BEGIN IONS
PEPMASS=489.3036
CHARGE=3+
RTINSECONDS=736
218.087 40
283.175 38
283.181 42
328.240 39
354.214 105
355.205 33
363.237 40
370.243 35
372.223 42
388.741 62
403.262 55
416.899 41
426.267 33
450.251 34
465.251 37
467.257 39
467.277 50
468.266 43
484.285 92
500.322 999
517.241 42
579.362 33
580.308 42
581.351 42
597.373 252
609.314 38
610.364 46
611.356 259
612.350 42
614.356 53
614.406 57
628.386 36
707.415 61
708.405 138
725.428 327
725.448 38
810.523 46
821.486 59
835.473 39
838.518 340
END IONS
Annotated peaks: 403.262 y4, 500.322 y5 +P, 628.386 y6 +Q, 370.243 b3 +KLQ, 484.285 b4 +N, 597.373 b5 +L, 725.428 b6 +Q, 838.518 b7 +L, 611.356 y6-NH3, 467.257 b4-NH3, 579.362 b5-H2O, 707.415 b6-H2O, 708.405 b6-NH3, 354.214 b6-H2O^2, 821.486 b7-NH3, 810.523 a7, 283.175 int PGK
Proposed peptide: KLQNLQLQPGKAK (prob. 99%)
Theoretical neutral mass: 1464.8776 Da; Precursor mass error: +7.7 ppm; Matched intensity: 75%; Protein: Sterol carrier protein 2 (Scp2, P32020); Protein positions: 534-546; Protein's organism: Mus musculus; Observed mass: 1464.889 Da

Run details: Origin (species): Mus musculus. Recorded for this sample: material: liver; extract: endogenous peptide extract. No digest: the peptides were measured without adding a protease. The peptides were measured on timsTOF HT.